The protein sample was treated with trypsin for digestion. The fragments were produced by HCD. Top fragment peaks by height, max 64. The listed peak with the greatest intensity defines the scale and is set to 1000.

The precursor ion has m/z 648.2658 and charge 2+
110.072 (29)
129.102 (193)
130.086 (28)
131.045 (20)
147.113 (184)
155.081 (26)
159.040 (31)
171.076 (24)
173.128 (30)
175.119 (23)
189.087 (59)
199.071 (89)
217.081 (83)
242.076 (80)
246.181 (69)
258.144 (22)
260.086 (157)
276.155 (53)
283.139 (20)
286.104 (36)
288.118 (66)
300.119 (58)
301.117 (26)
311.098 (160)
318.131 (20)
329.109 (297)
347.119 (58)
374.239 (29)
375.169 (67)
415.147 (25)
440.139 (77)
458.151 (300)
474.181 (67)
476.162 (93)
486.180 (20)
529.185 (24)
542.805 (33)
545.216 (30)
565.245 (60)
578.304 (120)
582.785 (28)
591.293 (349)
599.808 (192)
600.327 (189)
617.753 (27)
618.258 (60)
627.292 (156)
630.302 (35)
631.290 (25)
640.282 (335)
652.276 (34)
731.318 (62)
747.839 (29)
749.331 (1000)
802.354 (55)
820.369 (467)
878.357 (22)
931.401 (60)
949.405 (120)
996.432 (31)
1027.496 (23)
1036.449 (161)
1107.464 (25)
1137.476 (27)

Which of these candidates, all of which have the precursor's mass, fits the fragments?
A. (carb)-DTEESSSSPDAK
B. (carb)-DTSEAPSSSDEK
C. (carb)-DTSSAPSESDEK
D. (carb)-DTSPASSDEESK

The answer is B.

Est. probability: 0.99
Peaks accounted for: 129.102 y1-H2O; 130.086 y1-NH3; 131.045 a1; 147.113 y1; 159.040 b1; 171.076 int(TS-H2O); 189.087 int(TS); 199.071 int(SE-H2O); 217.081 int(SE); 242.076 b2-H2O; 258.144 y2-H2O; 260.086 b2; 276.155 y2; 288.118 int(SEA); 318.131 y6-NH3++; 329.109 b3-H2O; 347.119 b3; 375.169 y7++; 458.151 b4-H2O; 474.181 int(PSSSD); 476.162 b4; 529.185 b5-H2O; 565.245 y5; 652.276 y6; 731.318 y7-H2O; 749.331 y7; 802.354 y8-H2O; 820.369 y8; 931.401 y9-H2O; 949.405 y9; 1036.449 y10